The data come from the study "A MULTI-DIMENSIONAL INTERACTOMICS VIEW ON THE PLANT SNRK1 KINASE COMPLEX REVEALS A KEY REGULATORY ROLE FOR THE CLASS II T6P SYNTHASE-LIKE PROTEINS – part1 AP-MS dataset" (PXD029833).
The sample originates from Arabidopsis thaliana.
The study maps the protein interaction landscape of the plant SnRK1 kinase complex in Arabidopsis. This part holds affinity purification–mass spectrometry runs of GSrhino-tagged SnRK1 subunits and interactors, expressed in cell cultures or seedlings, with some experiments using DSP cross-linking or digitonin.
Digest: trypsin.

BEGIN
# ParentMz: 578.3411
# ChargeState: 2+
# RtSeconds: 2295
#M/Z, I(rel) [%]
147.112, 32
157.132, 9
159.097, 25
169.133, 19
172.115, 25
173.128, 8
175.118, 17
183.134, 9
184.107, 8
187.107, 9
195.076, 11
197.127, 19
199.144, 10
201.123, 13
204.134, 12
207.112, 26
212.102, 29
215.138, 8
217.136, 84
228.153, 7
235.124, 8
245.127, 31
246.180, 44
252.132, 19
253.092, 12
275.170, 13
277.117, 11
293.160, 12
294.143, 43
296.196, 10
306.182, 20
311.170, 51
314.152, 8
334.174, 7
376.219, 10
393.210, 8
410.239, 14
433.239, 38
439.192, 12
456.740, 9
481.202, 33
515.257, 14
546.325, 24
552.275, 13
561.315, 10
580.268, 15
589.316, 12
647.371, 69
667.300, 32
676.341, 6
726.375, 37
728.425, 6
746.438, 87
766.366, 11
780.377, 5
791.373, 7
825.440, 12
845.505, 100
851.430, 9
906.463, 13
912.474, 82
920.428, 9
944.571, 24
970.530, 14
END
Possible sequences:
1. NPVVVTIGTAGK	99%
Chemical formula: C51H90N14O16
Mass error: +1.5 ppm
Measured neutral mass: 1154.668 Da
Order not shown by the fragments: N1-P2
Annotation: y1 = 147.112 | internal-PV-28 = 169.133 | internal-VT-28 = 173.128 | a2 = 184.107 | y2-17 = 187.107 | b2-17 = 195.076 | internal-PV = 197.127 | internal-VV = 199.144 | internal-VT = 201.123 | y2 = 204.134 | b2 = 212.102 | internal-TI = 215.138 | y3 = 275.170 | b3-18 = 293.160 | b3-17 = 294.143 | internal-PVV = 296.196 | b3 = 311.170 | y4 = 376.219 | b4-17 = 393.210 | b4 = 410.239 | y5 = 433.239 | y6 = 546.325 | y7 = 647.371 | y8-18 = 728.425 | y8 = 746.438 | y9 = 845.505 | y10 = 944.571
Likely co-fragmented peptide: MISVHDLDVK, charge 2, m/z 578.81; its peaks: y2 = 246.180 | y5 = 589.316 | y6 = 726.375 | y7 = 825.440 | y8 = 912.474